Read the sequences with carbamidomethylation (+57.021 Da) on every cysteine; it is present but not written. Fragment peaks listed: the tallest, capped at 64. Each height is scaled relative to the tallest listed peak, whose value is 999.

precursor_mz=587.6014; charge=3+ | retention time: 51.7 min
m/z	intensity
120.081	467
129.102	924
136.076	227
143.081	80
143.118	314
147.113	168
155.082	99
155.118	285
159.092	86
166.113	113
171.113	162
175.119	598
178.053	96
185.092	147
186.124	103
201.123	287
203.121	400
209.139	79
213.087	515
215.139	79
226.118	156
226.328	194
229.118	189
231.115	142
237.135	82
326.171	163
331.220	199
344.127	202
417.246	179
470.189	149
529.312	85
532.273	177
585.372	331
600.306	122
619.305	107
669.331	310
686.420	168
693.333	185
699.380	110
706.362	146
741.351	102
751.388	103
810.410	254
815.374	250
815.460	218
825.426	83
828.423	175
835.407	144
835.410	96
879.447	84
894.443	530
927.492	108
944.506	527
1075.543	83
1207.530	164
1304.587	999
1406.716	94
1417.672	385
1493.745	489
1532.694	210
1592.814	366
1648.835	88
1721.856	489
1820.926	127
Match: MPDLPGAEDEPYDRR - high
Chemical formula: C74H113N21O27S
Calculated mass: 1759.7835 Da
Precursor mass error: -0.7 ppm
Cleavages seen: 9 of 14
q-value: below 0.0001
Protein match: Kynurenine--oxoglutarate transaminase 1 (Kyat1, Q08415)
Organism: Rattus norvegicus
Measured neutral mass: 1759.782 Da
Order taken from the database: G6-D9, P11-D13
Assignments:
120.081	467	unknown
129.102	924	unknown
136.076	227	immonium Y
143.081	80	unknown
143.118	314	unknown
147.113	168	unknown
155.082	99	unknown
155.118	285	unknown
159.092	86	unknown
166.113	113	y2++
171.113	162	unknown
175.119	598	y1
178.053	96	unknown
185.092	147	unknown
186.124	103	unknown
201.123	287	unknown
203.121	400	unknown
209.139	79	unknown
213.087	515	unknown
215.139	79	unknown
226.118	156	int PGA
226.328	194	unknown
229.118	189	unknown
231.115	142	unknown
237.135	82	unknown
326.171	163	int PDL
331.220	199	y2
344.127	202	b3
417.246	179	unknown
470.189	149	int PGAED
529.312	85	unknown
532.273	177	unknown
585.372	331	unknown
600.306	122	unknown
619.305	107	unknown
669.331	310	unknown
686.420	168	unknown
693.333	185	unknown
699.380	110	unknown
706.362	146	y5
741.351	102	unknown
751.388	103	unknown
810.410	254	unknown
815.374	250	y14++
815.460	218	unknown
825.426	83	unknown
828.423	175	unknown
835.407	144	y6
835.410	96	unknown
879.447	84	unknown
894.443	530	unknown
927.492	108	unknown
944.506	527	unknown
1075.543	83	unknown
1207.530	164	y10
1304.587	999	y11
1406.716	94	unknown
1417.672	385	y12
1493.745	489	unknown
1532.694	210	y13
1592.814	366	unknown
1648.835	88	unknown
1721.856	489	unknown
1820.926	127	unknown

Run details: Taxon: Rattus norvegicus. Sample conditions: strain: Brown Norway; material: visual cortex. enzyme=trypsin. The instrument in this experiment was Orbitrap Exploris 480.